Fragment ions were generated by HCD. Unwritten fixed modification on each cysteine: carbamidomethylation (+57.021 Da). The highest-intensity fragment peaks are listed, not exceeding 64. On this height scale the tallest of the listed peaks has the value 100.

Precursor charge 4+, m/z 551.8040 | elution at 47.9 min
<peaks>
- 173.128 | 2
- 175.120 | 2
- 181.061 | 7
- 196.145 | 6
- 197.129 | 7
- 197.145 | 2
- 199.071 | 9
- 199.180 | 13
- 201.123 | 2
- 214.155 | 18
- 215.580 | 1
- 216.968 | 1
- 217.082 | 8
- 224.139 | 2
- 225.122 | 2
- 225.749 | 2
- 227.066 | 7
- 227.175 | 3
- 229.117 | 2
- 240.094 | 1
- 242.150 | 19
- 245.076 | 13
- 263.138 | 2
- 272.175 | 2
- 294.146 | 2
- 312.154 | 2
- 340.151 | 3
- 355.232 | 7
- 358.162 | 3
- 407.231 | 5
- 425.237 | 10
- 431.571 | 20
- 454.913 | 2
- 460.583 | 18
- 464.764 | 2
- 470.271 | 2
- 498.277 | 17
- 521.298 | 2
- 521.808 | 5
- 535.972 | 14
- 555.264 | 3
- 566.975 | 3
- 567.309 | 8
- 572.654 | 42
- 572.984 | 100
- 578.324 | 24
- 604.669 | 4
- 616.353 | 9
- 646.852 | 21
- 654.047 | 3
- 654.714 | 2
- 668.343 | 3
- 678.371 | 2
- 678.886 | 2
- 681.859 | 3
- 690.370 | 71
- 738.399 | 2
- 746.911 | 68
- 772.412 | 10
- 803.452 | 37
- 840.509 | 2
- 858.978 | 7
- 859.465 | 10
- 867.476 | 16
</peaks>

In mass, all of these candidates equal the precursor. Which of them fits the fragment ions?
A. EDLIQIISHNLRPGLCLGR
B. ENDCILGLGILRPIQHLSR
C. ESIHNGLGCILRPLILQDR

Option A: EDLIQIISHNLRPGLCLGR.

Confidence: 99%
Labelled peaks:
690.370 → y12(2+)
746.911 → y13(2+)
803.452 → y14(2+)
578.324 → y10(2+)
646.852 → y11(2+)
431.571 → y11(3+)
242.150 → int(IQ)
460.583 → y12(3+)
214.155 → int(IQ-CO)
498.277 → y13(3+)
867.476 → y15(2+)
535.972 → y14(3+)
199.180 → int(LI-CO)
245.076 → b2
772.412 → y7
616.353 → y16(3+)
217.082 → a2
858.978 → y15-NH3(2+)
355.232 → int(LIQ)
227.066 → b2-H2O
654.047 → y17(3+)
681.859 → y12-NH3(2+)
340.151 → b3-H2O
358.162 → b3
227.175 → int(LI)
521.298 → y9(2+)
201.123 → int(IS)
464.764 → y8(2+)
229.117 → int(DL)
738.399 → y13-NH3(2+)
173.128 → int(IS-CO)
175.120 → y1